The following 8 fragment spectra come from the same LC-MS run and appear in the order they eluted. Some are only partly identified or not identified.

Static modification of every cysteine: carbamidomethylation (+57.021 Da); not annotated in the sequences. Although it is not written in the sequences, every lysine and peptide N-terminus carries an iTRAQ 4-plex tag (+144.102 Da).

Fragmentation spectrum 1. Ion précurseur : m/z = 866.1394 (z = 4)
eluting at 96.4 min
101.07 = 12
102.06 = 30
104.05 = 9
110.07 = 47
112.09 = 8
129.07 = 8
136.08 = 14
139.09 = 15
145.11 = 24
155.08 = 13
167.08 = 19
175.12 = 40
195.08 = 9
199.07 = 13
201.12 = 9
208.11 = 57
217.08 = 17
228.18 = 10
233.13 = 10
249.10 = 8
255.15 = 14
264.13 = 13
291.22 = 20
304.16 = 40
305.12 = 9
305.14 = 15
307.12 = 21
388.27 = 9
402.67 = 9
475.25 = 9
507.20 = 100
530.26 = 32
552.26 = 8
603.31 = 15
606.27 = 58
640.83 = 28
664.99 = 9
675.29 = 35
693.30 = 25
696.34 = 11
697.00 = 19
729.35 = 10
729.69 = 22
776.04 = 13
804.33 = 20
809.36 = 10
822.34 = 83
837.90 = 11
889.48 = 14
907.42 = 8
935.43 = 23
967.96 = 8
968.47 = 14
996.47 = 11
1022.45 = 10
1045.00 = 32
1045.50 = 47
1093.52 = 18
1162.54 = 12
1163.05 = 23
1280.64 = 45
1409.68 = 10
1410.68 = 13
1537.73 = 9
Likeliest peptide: CSDVSELSSS[Phospho]PPGPYHQEPYMSKPEER, fair, 80% or CSDVSELSS[Phospho]SPPGPYHQEPYMSKPEER, speculative, 15%
The peaks do not settle the modification site.
Organism: Mus musculus
Ions assigned under the best match: [(101.07, "imm Q"), (102.06, "imm E"), (104.05, "imm M"), (110.07, "imm H"), (112.09, "imm R-NH3"), (136.08, "imm Y"), (145.11, "tag ion"), (155.08, "int(PG)"), (175.12, "y1"), (199.07, "int(SE-H2O)"), (201.12, "int(LS)"), (217.08, "int(SE)"), (304.16, "y2"), (305.14, "b1"), (507.20, "b3"), (530.26, "y4"), (552.26, "int(PGPYH)"), (606.27, "b4"), (640.83, "y9^2"), (675.29, "b5-H2O"), (693.30, "b5"), (696.34, "y10-H2O^2"), (697.00, "y16^3"), (729.35, "y17^3"), (729.69, "y17^3 iso1"), (804.33, "b6-H2O"), (822.34, "b6"), (837.90, "y12^2"), (889.48, "y6"), (935.43, "b7"), (967.96, "y14^2"), (968.47, "y14^2 iso1"), (996.47, "y15^2"), (1022.45, "b8"), (1045.00, "y16^2"), (1045.50, "y16^2 iso1"), (1093.52, "y17^2"), (1280.64, "y9"), (1409.68, "y10"), (1410.68, "y10 iso1"), (1537.73, "y11")]

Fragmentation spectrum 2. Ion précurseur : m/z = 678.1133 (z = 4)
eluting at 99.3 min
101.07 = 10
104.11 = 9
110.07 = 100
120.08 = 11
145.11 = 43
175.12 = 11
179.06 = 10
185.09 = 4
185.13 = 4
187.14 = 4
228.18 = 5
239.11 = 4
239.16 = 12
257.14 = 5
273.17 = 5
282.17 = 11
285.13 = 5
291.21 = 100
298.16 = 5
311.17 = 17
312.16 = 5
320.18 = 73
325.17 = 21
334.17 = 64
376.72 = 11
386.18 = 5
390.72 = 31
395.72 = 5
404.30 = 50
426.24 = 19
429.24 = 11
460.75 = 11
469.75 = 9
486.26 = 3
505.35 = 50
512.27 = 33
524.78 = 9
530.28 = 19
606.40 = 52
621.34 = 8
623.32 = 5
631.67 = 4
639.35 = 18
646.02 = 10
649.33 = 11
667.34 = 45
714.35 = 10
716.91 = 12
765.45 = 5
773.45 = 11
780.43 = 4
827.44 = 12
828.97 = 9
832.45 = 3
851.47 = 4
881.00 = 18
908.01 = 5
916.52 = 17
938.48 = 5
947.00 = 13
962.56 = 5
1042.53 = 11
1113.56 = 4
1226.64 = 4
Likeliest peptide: HFTHLAS[Phospho]QLSKEENITTLK, fair, 65% or HFTHLASQLS[Phospho]KEENITTLK, speculative, 35%
The peaks do not settle the modification site.
Organism: Mus musculus
Ions assigned under the best match: [(101.07, "imm Q"), (110.07, "imm H"), (120.08, "imm F"), (145.11, "tag ion"), (185.13, "int(LA)"), (239.11, "int(TH)"), (282.17, "b1"), (291.21, "y1"), (325.17, "b4-H2O^2"), (334.17, "b4^2"), (386.18, "int(FTH)"), (390.72, "b5^2"), (404.30, "y2"), (426.24, "b6^2"), (429.24, "b2"), (460.75, "b7-H3PO4^2"), (505.35, "y3"), (512.27, "b3-H2O"), (524.78, "b8-H3PO4^2"), (530.28, "b3"), (606.40, "y4"), (639.35, "a4"), (649.33, "b4-H2O"), (667.34, "b4"), (716.91, "y10-H2O^2"), (773.45, "y11-H2O^2"), (780.43, "b5"), (851.47, "b6"), (881.00, "y13-H3PO4^2"), (916.52, "y14-H3PO4^2"), (947.00, "b14-H3PO4^2"), (962.56, "y7")]

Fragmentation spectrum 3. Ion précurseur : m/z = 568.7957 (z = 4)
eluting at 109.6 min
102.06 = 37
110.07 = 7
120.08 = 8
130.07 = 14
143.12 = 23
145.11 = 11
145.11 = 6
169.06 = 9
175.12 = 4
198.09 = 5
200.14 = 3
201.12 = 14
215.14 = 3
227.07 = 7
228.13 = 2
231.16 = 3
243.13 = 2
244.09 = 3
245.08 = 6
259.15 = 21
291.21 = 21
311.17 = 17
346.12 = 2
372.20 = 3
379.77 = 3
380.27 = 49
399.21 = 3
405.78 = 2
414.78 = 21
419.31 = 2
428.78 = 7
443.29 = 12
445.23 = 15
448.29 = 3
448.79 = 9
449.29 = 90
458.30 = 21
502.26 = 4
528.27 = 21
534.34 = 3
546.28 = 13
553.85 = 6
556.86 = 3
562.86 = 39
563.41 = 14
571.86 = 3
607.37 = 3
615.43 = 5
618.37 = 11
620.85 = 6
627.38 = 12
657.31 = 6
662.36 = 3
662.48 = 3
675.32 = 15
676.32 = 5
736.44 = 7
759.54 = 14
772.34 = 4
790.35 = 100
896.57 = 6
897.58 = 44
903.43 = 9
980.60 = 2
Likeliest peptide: NWTEDIEGGISS[Phospho]PVKK, firm, 98%
Molecular formula: C89[13C]9H159N23[15N]3O33P
Calculated mass: 2271.1513 Da
Error: +1.0 ppm
Organism: Mus musculus
Ions assigned: [(102.06, "imm E"), (145.11, "tag ion"), (201.12, "int(IS)"), (215.14, "int(IE-CO)"), (227.07, "int(ED-H2O)"), (228.13, "int(GGI)"), (231.16, "a1"), (243.13, "int(IE)"), (244.09, "int(EGG)"), (245.08, "int(ED)"), (259.15, "b1"), (291.21, "y1"), (346.12, "int(TED)"), (380.27, "y4^2"), (414.78, "y5-H3PO4^2"), (445.23, "b2"), (458.30, "y6-H3PO4^2"), (528.27, "b3-H2O"), (546.28, "b3"), (563.41, "y2"), (571.86, "y9-H3PO4^2"), (620.85, "y9^2"), (657.31, "b4-H2O"), (662.48, "y3"), (675.32, "b4"), (759.54, "y4"), (772.34, "b5-H2O"), (790.35, "b5"), (903.43, "b6")]

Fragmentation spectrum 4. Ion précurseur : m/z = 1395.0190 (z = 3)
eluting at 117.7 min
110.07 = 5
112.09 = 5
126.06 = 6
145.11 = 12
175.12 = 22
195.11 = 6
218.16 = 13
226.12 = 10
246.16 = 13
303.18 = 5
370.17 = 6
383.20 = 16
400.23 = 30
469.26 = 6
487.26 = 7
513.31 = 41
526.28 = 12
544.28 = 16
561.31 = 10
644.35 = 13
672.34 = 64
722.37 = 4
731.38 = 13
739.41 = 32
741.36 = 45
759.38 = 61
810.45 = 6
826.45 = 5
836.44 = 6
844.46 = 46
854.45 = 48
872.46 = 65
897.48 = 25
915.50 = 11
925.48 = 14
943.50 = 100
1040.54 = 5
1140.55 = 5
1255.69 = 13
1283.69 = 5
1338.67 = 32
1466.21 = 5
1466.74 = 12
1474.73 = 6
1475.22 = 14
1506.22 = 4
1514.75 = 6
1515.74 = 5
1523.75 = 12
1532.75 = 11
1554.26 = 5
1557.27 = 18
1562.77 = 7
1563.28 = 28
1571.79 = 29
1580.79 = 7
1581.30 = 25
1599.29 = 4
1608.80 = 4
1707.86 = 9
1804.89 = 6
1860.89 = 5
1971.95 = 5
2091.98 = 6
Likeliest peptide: TGPSGQSLAPPPPPYRQPPGVPNGPSS[Phospho]PTNESAPELPQR, fair, 80% or TGPSGQSLAPPPPPYRQPPGVPNGPS[Phospho]SPTNESAPELPQR, speculative, 15%
The peaks do not settle the modification site.
Organism: Mus musculus
Ions assigned under the best match: [(112.09, "imm R-NH3"), (145.11, "tag ion"), (175.12, "y1"), (195.11, "int(PP)"), (218.16, "a1"), (226.12, "int(QP)"), (246.16, "b1"), (303.18, "b2"), (370.17, "int(PSGQ)"), (383.20, "y3-NH3"), (400.23, "b3"), (469.26, "b4-H2O"), (487.26, "b4"), (513.31, "y4"), (526.28, "b5-H2O"), (544.28, "b5"), (644.35, "a6"), (672.34, "b6"), (731.38, "a7"), (739.41, "y6"), (741.36, "b7-H2O"), (759.38, "b7"), (810.45, "y7"), (844.46, "a8"), (854.45, "b8-H2O"), (872.46, "b8"), (897.48, "y8"), (915.50, "a9"), (925.48, "b9-H2O"), (943.50, "b9"), (1040.54, "b10"), (1140.55, "y10"), (1338.67, "y12"), (1474.73, "y28-H3PO4^2"), (1475.22, "y28-H3PO4^2 iso1"), (1571.79, "y30-H3PO4^2")]

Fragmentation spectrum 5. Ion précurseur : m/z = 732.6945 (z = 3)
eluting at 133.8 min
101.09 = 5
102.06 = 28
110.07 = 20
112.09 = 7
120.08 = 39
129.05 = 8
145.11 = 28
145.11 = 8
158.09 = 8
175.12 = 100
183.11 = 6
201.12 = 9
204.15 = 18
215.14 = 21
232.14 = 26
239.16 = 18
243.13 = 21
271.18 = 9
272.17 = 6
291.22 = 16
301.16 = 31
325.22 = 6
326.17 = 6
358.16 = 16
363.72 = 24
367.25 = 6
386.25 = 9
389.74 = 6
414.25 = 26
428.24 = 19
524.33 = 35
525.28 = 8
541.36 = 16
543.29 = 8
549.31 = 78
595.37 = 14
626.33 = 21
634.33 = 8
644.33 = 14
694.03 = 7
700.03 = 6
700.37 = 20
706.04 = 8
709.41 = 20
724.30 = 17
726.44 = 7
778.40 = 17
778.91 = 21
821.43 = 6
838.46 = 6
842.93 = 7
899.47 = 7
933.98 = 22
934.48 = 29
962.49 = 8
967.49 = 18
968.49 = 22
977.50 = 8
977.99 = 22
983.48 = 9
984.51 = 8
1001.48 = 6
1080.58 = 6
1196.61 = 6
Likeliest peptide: SS[Phospho]LETLEDIEENAPLRR, good, 95%
Molecular formula: C86[13C]3H151N25[15N]O36P
Calculated mass: 2195.0593 Da
Error: +1.1 ppm
Organism: Mus musculus
Ions assigned: [(102.06, "imm E"), (112.09, "imm R-NH3"), (145.11, "tag ion"), (158.09, "y1-NH3"), (175.12, "y1"), (204.15, "a1"), (215.14, "int(TL)"), (232.14, "b1"), (243.13, "int(LE)"), (271.18, "y4^2"), (301.16, "b2-H3PO4"), (358.16, "int(LED)"), (363.72, "y6^2"), (367.25, "int(PLR)"), (414.25, "b3-H3PO4"), (428.24, "y7^2"), (524.33, "y4-NH3"), (541.36, "y4"), (543.29, "b4-H3PO4"), (549.31, "y9^2"), (595.37, "y5-NH3"), (644.33, "b5-H3PO4"), (700.03, "precursor-H3PO4^3"), (709.41, "y6-NH3"), (724.30, "b5-H2O"), (726.44, "y6"), (778.40, "y13^2"), (778.91, "y13^2 iso1"), (838.46, "y7-NH3"), (842.93, "y14^2"), (899.47, "y15^2"), (933.98, "y16-H3PO4^2"), (934.48, "y16-H3PO4^2 iso1"), (962.49, "b16-H3PO4^2"), (967.49, "y8-NH3"), (1001.48, "b8-H3PO4"), (1080.58, "y9-NH3")]

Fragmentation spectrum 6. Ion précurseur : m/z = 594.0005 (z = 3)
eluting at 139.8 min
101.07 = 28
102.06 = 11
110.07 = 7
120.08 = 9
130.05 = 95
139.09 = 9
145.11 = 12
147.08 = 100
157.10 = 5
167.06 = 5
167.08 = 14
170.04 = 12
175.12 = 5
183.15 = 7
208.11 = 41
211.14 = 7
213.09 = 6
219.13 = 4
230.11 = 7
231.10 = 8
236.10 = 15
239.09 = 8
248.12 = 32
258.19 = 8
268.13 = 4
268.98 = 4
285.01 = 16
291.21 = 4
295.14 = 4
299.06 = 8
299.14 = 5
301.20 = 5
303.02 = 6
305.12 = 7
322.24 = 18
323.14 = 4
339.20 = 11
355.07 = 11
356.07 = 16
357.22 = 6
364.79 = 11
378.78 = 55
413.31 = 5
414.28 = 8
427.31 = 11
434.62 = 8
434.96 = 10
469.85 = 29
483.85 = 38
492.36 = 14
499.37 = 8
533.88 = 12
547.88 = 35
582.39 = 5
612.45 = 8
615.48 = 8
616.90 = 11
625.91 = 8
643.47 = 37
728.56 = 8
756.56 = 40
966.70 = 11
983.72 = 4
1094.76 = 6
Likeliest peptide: LLKLPLQS[Phospho]SPSTQ, tentative, 60% or LLKLPLQSS[Phospho]PSTQ, speculative, 35%
The peaks do not settle the modification site.
Organism: Mus musculus
Ions assigned under the best match: [(101.07, "imm Q"), (130.05, "y1-NH3"), (145.11, "tag ion"), (147.08, "y1"), (183.15, "int(LP-CO)"), (211.14, "int(LP)"), (230.11, "y2-H2O"), (231.10, "y2-NH3"), (248.12, "y2"), (258.19, "b1"), (322.24, "b3^2"), (339.20, "int(PLQ)"), (378.78, "b4^2"), (427.31, "b5^2"), (483.85, "b6^2"), (499.37, "int(LKL)"), (547.88, "b7^2"), (582.39, "b8-H3PO4^2"), (615.48, "a3"), (625.91, "b9-H3PO4^2"), (643.47, "b3"), (728.56, "a4"), (756.56, "b4"), (966.70, "b6"), (1094.76, "b7")]

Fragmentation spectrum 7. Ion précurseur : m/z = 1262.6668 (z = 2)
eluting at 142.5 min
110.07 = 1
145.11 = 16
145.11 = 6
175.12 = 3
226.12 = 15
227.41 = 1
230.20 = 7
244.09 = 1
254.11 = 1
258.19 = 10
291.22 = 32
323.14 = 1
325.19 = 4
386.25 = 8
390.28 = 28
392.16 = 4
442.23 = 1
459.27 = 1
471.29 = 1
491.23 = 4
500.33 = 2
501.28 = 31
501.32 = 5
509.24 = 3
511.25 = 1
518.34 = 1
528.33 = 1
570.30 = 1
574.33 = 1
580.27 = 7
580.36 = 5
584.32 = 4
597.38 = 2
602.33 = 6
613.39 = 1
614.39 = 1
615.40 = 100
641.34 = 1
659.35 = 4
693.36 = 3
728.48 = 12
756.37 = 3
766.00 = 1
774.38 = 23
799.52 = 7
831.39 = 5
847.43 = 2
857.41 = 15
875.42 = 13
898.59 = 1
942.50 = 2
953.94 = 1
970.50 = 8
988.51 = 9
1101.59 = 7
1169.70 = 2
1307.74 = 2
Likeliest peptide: IQDTGDTILSS[Phospho]PSSVALPQVK, fair, 70% or IQDTGDTILS[Phospho]SPSSVALPQVK, speculative, 25%
The peaks do not settle the modification site.
Organism: Mus musculus
Ions assigned under the best match: [(145.11, "tag ion"), (226.12, "int(PQ)"), (230.20, "a1"), (244.09, "int(QD)"), (258.19, "b1"), (291.22, "y1"), (325.19, "int(PQV)"), (386.25, "b2"), (390.28, "y2"), (442.23, "int(PSSVA)"), (500.33, "y3-H2O"), (501.28, "b3"), (501.32, "y3-NH3"), (518.34, "y3"), (574.33, "a4"), (584.32, "b4-H2O"), (597.38, "y4-H2O"), (602.33, "b4"), (615.40, "y4"), (641.34, "b5-H2O"), (659.35, "b5"), (728.48, "y5"), (756.37, "b6-H2O"), (774.38, "b6"), (799.52, "y6"), (847.43, "a7"), (857.41, "b7-H2O"), (875.42, "b7"), (898.59, "y7"), (970.50, "b8-H2O"), (988.51, "b8"), (1101.59, "b9"), (1169.70, "y10")]

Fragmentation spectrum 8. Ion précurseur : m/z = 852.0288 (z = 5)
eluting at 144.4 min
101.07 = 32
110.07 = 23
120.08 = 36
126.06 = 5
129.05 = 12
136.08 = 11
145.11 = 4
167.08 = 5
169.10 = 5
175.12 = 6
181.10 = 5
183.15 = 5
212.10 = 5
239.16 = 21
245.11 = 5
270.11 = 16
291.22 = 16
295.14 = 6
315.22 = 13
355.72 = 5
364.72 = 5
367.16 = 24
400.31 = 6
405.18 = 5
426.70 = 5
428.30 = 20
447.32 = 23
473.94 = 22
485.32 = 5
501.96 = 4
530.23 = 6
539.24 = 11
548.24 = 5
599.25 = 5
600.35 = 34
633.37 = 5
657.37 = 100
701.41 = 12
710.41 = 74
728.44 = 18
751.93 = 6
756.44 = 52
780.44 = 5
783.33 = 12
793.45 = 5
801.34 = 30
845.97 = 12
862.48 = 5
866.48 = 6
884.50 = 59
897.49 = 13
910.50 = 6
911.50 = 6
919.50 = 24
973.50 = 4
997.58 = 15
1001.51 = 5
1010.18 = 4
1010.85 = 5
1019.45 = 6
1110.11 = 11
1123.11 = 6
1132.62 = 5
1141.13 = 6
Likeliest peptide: VALGDGVQLPPGDYSTT[Phospho]PGGTLFSTT[Phospho]PGGTRIIYDRK, speculative, 30% or VALGDGVQLPPGDYS[Phospho]TTPGGTLFSTT[Phospho]PGGTRIIYDRK, speculative, 15% or VALGDGVQLPPGDY[Phospho]STTPGGTLFSTT[Phospho]PGGTRIIYDRK, speculative, 15% or VALGDGVQLPPGDYST[Phospho]TPGGTLFSTT[Phospho]PGGTRIIYDRK, speculative, 10%
The peaks do not settle the modification site.
Ions assigned under the best match: [(101.07, "imm Q"), (120.08, "imm F"), (136.08, "imm Y"), (212.10, "int(PGG)"), (270.11, "int(PGD)"), (291.22, "y1"), (315.22, "b2"), (367.16, "int(PPGD)"), (400.31, "a3"), (428.30, "b3"), (447.32, "y2"), (473.94, "y11^3"), (485.32, "b4"), (530.23, "int(PPGDY)"), (600.35, "b5"), (633.37, "y9^2"), (657.37, "b6"), (701.41, "y11-H2O^2"), (710.41, "y11^2"), (728.44, "a7"), (751.93, "y12-H3PO4^2"), (756.44, "b7"), (845.97, "y14-H3PO4^2"), (866.48, "b8-H2O"), (884.50, "b8"), (919.50, "y15-H3PO4^2"), (997.58, "b9")]

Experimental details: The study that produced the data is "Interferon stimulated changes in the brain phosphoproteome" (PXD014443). The specimen is from Mus musculus. Experimental condition: material: primary astrocytes; extract: singly phosphorylated peptides; fraction: 2. Digestion protease: trypsin. Analysis was carried out on Q Exactive.